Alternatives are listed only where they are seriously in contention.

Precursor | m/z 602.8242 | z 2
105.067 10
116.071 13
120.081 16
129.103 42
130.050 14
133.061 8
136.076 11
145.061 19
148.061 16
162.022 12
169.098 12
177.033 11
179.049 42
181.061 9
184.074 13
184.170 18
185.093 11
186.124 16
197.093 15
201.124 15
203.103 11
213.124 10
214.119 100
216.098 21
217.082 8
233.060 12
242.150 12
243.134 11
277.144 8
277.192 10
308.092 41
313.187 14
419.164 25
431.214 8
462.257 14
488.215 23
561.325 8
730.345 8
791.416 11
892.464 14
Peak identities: 148.061: y1 +E, 462.257: y4 +KSV, 561.325: y5 +V, 791.416: y7 +TE, 892.464: y8 +T, 214.119: b2 +VN, 313.187: b3 +V, 130.050: y1-18, 197.093: b2-17, 186.124: a2, 431.214: int. VTTE
Best candidate: VNVTTEVKSVE, 0.99
Modified residues: none
Formula: C51H89N13O20
Precursor mass error: -0.7 ppm
Backbone bonds with an ion: 6 of 10
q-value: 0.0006
Protein's organism: Mus musculus
Observed mass: 1203.634 Da

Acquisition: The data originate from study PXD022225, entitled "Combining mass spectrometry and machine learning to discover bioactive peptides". Species: Mus musculus. There was no protease digestion in this experiment. For these spectra the fragmentation method was HCD.